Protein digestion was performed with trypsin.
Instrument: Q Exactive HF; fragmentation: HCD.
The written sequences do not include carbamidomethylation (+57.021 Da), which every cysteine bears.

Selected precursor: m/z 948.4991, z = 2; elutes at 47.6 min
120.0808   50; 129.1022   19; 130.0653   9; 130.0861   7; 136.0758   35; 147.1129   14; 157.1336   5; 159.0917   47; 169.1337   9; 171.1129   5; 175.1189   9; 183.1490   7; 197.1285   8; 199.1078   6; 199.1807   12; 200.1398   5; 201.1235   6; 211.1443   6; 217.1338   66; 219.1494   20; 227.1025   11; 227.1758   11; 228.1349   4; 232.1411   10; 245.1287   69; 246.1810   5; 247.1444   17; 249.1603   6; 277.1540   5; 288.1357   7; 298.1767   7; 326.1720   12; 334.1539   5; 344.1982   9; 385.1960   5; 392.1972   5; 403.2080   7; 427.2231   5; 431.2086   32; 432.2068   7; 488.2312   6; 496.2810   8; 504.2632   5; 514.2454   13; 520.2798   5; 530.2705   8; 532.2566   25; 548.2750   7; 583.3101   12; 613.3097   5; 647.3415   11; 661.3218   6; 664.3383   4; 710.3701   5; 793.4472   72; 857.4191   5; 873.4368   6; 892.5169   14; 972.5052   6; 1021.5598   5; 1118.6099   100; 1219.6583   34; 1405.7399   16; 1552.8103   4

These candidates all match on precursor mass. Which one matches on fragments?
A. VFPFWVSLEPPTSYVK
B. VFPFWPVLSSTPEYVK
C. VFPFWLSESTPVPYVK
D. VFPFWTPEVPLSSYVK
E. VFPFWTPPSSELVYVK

Candidate D.

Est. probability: 0.99
Peak assignments: imm. F 120.08 | y1-H2O 129.10 | y1-NH3 130.09 | imm. Y 136.08 | y1 147.11 | imm. W 159.09 | int VP-CO 169.13 | int TP-CO 171.11 | int PL-CO 183.15 | int VP 197.13 | int TP 199.11 | int LS 201.12 | int PL 211.14 | int FP-CO 217.13 | a2 219.15 | int PE 227.10 | int FP 245.13 | y2 246.18 | b2 247.14 | int WT 288.14 | int PLS 298.18 | int PEV 326.17 | int FW 334.15 | b3 344.20 | int FPF 392.20 | int TPEV 427.22 | int PFW 431.21 | y4 496.28 | int PFWT 532.26 | int PLSSY 548.28 | y5 583.31 | int PLSSYV 647.34 | y7 793.45 | y8 892.52 | y9 1021.56 | y10 1118.61 | y11 1219.66 | y12 1405.74 | y13 1552.81